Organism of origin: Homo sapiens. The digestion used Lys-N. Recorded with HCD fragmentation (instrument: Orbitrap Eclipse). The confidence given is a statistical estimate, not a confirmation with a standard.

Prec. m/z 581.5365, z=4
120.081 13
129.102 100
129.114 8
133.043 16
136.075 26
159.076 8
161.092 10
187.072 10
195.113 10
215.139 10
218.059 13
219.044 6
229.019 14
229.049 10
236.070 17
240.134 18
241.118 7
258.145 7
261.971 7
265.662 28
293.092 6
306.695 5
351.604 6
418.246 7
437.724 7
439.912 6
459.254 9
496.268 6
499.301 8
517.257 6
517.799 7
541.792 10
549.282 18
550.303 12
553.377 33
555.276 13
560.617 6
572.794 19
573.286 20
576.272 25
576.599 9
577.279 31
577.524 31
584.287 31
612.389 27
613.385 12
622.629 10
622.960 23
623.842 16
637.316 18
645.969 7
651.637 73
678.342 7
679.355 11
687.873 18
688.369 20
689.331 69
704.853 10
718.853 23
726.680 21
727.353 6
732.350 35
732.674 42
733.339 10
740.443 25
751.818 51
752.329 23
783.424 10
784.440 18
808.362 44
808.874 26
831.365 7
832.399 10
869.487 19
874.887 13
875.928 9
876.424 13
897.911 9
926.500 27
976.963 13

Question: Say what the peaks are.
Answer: 265.662 = y5++, 550.303 = y11++, 623.842 = y12++ +F, 439.912 = y13+++ +A, 687.873 = y14++ +G, 832.399 = y16++ +C(cam)E, 555.276 = y16+++, 875.928 = y17++ +S, 584.287 = y17+++, 622.629 = y18+++ +D, 976.963 = y19++ +S, 651.637 = y19+++, 689.331 = y20+++ +L, 732.350 = y21+++ +E, 258.145 = b2 +KE, 573.286 = b5 +LSD, 541.792 = y11-NH3++, 679.355 = y14-NH3++, 240.134 = b2-H2O, 241.118 = b2-NH3, 577.279 = precursor-NH3++++, 120.081 = imm F, 129.114 = imm R, 133.043 = imm C(cam), 688.369 = y14++ iso1, 876.424 = y17++ iso1

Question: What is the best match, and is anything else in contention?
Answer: KELSDSC(cam)EGAFGGGRLEGRAAR 0.99

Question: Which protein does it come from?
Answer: Serine/threonine-protein kinase WNK2 (WNK2, Q9Y3S1), residues 1147 to 1168.

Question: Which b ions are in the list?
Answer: b2 and b5.

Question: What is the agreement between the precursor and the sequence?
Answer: Expected m/z 581.5356; deviation +1.5 ppm.